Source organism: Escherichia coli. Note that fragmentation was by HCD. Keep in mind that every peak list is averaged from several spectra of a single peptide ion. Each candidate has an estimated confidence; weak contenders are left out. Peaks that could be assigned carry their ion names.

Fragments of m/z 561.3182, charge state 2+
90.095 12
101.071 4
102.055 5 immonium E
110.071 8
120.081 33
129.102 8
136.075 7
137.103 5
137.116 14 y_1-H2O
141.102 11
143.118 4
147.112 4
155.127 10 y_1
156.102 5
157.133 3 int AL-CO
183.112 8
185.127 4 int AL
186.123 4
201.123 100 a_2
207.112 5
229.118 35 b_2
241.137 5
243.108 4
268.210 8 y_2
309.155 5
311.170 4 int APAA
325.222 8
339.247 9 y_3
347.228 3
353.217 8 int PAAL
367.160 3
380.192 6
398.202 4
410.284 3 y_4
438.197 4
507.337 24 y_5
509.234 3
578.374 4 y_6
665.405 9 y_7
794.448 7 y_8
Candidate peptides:
  DLVESAPAALK(+8.01) (high)
PTMs: a heavy SILAC label on K11; Molecular formula: C43[13C]6H84N10[15N]2O17; Calculated monoisotopic mass: 1120.6219 Da; Protein match: Large ribosomal subunit protein bL12 (rplL, P0A7K2); Organism: Escherichia coli; Order taken from the database: D1-L2